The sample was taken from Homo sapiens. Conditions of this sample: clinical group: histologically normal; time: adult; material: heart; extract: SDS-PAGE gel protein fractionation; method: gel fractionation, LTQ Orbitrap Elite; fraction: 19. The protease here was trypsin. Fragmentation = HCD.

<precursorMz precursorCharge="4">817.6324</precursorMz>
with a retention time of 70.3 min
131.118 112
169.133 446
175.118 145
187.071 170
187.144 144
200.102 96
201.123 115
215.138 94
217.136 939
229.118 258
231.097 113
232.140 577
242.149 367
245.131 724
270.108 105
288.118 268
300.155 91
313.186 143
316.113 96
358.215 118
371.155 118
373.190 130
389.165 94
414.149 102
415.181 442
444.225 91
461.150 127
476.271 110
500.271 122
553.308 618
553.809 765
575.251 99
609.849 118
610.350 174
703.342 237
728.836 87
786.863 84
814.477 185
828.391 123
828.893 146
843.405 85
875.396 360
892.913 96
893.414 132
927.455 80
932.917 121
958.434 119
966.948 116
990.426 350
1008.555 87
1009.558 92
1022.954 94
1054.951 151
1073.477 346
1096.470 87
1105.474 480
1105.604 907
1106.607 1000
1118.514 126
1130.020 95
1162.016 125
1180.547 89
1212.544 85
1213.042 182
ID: IMLQATGETITEDDIEELM(+15.99)KDGDKNNDGR
Assignment confidence: 0.99
Molecular formula: C132H219N37O55S2
Precursor mass error: +2.6 ppm
Matched intensity: 45%
Bonds covered: 14 of 28
Taxon: Homo sapiens
Precursor neutral mass: 3266.500 Da
Order not shown by the fragments: I1-M2, Q4-E8, E12-D13, D14-M19, G22-D23, N25-D27
Ion assignments: 175.118 is y1 | 217.136 is a2 | 232.140 is y2 | 245.131 is b2 | 270.108 is internal TGE-H2O | 288.118 is internal TGE | 313.186 is internal LQA | 358.215 is b3 | 373.190 is internal MLQ | 389.165 is internal TGET | 444.225 is internal MLQA | 461.150 is internal TEDD | 575.251 is y5 | 703.342 is y6 | 875.396 is y8 | 927.455 is b9-H2O | 932.917 is y16^2 | 990.426 is y9 | 1022.954 is y18-CH4SO^2 | 1054.951 is y18^2 | 1073.477 is y19-CH4SO^2 | 1096.470 is y19-H2O^2 | 1105.474 is y19^2 | 1118.514 is y10 | 1130.020 is y20-CH4SO^2 | 1162.016 is y20^2 | 1180.547 is y21-CH4SO^2 | 1212.544 is y21^2 | 1213.042 is y21^2 13C